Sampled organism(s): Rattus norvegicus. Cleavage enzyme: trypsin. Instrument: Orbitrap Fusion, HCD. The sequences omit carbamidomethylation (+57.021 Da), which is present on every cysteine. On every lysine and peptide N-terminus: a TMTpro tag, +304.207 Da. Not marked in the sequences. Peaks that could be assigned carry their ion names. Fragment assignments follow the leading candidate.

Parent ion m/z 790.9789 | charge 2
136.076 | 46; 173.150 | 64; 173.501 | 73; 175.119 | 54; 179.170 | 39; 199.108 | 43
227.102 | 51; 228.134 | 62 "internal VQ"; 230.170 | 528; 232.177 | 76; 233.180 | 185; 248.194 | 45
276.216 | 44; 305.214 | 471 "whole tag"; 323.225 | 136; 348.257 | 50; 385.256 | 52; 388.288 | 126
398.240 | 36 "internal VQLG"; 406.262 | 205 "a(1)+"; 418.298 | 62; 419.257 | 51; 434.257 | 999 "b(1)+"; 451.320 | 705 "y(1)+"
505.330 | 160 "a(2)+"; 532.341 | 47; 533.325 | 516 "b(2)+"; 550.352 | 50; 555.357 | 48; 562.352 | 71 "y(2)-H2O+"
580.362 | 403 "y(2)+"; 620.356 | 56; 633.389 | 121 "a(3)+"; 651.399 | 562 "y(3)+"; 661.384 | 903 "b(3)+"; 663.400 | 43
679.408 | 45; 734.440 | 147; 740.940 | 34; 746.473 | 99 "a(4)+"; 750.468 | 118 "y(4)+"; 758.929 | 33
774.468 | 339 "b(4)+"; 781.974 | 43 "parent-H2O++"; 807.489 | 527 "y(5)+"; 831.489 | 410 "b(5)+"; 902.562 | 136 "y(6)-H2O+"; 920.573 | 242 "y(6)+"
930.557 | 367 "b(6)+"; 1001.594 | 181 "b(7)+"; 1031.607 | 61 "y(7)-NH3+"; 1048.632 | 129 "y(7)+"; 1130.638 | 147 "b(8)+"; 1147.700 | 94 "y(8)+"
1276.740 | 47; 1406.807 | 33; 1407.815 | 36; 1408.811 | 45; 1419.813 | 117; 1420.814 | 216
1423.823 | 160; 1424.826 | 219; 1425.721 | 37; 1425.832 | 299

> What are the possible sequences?
#1 EVQLGVAEK [secure]

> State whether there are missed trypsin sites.
Zero.

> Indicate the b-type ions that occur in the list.
b1, b2, b3, b4, b5, b6, b7 and b8.